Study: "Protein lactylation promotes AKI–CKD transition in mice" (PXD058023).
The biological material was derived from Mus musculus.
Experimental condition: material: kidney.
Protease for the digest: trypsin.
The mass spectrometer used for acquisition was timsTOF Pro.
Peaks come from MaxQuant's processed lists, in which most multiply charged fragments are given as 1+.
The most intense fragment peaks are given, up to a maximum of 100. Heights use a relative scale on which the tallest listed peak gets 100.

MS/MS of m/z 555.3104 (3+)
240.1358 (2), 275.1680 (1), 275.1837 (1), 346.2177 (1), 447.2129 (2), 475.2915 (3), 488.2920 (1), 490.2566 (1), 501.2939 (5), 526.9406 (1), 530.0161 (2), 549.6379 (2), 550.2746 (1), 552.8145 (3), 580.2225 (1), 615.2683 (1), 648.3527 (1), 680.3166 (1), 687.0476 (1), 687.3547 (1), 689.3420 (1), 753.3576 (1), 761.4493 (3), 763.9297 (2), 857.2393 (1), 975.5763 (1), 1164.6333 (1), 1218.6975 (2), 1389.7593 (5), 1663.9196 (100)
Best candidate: HLIHFLK[hydroxyisobutyryl]EIGDQK [high]
Modifications: hydroxyisobutyrylation on K7; Formula: C77H122N20O21; Theoretical neutral mass: 1662.9093 Da; Precursor mass error: +0.0 ppm; Intensity explained: 85%; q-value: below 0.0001; Organism: Mus musculus; Precursor neutral mass: 1662.909 Da; Stretches of unproven order: L2-H4, G10-D11, Q12-K13
Assignments:
275.17: y2
346.22: b3-H2O
447.21: y4
488.29: b7(2+)
501.29: b4
549.64: prec-NH3(3+)
552.81: b8(2+)
648.35: b5
689.34: y6
761.45: b6
763.93: y12(2+)
975.58: b7
1389.76: b11
1663.92: prec